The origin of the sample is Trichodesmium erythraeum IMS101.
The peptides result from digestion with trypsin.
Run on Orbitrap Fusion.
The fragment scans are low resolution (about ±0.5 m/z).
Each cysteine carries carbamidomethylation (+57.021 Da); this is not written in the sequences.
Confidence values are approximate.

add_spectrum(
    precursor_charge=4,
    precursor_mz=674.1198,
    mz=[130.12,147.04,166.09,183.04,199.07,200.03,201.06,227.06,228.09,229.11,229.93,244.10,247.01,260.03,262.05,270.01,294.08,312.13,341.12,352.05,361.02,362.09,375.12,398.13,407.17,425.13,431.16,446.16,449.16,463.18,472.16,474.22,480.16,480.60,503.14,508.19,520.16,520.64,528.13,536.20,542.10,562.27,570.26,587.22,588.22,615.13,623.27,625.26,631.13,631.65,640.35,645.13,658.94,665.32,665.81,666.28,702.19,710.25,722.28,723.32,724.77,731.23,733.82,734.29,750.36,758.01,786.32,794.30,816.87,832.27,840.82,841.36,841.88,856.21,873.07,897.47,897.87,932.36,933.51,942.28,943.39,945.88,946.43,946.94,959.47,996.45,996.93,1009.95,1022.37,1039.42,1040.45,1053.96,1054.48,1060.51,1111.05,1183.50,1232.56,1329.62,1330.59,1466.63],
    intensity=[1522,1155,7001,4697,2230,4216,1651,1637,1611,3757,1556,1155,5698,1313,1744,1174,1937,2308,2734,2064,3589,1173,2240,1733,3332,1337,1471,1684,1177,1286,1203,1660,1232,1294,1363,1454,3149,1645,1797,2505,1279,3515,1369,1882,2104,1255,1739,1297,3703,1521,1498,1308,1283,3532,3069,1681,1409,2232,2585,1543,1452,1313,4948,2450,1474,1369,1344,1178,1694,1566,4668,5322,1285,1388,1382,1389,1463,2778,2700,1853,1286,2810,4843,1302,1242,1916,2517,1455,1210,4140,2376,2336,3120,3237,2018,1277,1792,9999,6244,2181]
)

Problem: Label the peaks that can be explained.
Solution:
- 147.04: y1
- 247.01: b2
- 260.03: y2
- 361.02: b3
- 362.09: b3 M+1
- 407.17: y3
- 446.16: a4
- 474.22: b4
- 536.20: y4
- 587.22: b5
- 588.22: y10 2+ or b16 3+
- 631.13: y17 3+
- 665.32: y12 2+
- 702.19: b6
- 722.28: y6
- 723.32: y6 M+1
- 731.23: b13 2+
- 733.82: y13 2+
- 841.36: y15 2+
- 897.87: y16 2+
- 932.36: y8
- 946.43: y17 2+
- 996.93: y18 2+
- 1054.48: y19 2+
- 1060.51: y9
- 1111.05: y20 2+
- 1232.56: y11
- 1329.62: y12
- 1330.59: y12 M+1
- 1466.63: y13

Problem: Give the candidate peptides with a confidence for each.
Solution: VM[Oxidation]NLLDTPITIHPGDKPLSVEFIK
Certainty: secure, 99%

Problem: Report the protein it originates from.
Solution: ABC transporter related (Tery_0828, Q117T2), residues 328 to 351.

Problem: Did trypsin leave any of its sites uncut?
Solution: No missed sites.

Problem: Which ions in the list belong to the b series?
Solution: b2, b3, b4, b5, b6 and b13.